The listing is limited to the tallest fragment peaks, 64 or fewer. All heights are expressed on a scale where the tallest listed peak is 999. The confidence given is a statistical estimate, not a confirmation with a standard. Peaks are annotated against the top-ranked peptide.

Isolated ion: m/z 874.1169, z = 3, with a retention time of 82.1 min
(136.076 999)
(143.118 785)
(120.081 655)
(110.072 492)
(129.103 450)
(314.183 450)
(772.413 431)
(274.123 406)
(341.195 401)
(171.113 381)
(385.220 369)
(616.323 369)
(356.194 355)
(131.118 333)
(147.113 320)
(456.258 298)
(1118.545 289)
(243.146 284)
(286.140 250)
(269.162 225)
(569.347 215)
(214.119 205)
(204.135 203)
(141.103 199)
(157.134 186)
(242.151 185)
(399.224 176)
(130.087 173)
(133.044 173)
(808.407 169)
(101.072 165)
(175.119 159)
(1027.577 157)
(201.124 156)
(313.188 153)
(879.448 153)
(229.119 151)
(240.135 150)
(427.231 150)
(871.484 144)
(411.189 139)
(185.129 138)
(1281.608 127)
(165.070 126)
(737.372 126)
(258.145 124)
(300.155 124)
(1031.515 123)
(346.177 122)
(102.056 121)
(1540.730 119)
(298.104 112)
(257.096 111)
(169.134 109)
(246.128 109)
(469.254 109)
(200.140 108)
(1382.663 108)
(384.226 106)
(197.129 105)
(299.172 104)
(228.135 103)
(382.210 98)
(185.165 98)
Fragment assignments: 147.113 (y(1)), 204.135 (y(2)), 341.195 (y(3)), 469.254 (y(4)), 616.323 (y(5)), 772.413 (y(7)), 871.484 (y(8)), 1031.515 (y(9)), 1118.545 (y(10)), 1281.608 (y(11)), 1382.663 (y(12)), 1540.730 (y(14)), 356.194 (b(2)), 427.231 (b(3)), 214.119 (b(3)++), 129.103 (y(1)-H2O), 130.087 (y(1)-NH3), 300.155 (y(5)-NH3++), 143.118 (IG-CO internal), 157.134 (AI-CO internal), 171.113 (IG internal), 185.129 (AI internal), 201.124 (ID-CO internal), 229.119 (ID internal), 242.151 (AIG internal), 286.140 (GID internal), 313.188 (AAIG internal), 314.183 (K[GG]A internal), 385.220 (K[GG]AA internal), 399.224 (IGID internal), 456.258 (K[GG]AAA internal), 101.072 (immonium Q), 110.072 (immonium H), 120.081 (immonium F), 133.044 (immonium C(cam)), 136.076 (immonium Y)
Proposed sequence: [Acetyl]-AK[GG]AAAIGIDLGTTYSC[Carbamidomethyl]VGVFQHGK - 99%
PTMs: acetylation on the N-terminus, a diglycine remnant of ubiquitin on K2 and carbamidomethylation on C16
Calculated monoisotopic mass: 2619.3115 Da
Taxon: Homo sapiens
Observed mass: 2619.329 Da
Residues whose order the peaks leave open: A1-K2, A4-L10, G11-T12, G18-V19

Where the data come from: Sample: Homo sapiens. Sample details: strain: U2OS; material: cells; treatment: MG132 (proteasome inhibitor); dose: 10 µM; time: 4 h; medium: DMEM with 10% fetal bovine serum; extract: diGly (K-ε-GG) antibody enrichment; fraction: pool P1. Digestion enzyme: trypsin. Spectra were recorded on Q Exactive using HCD fragmentation.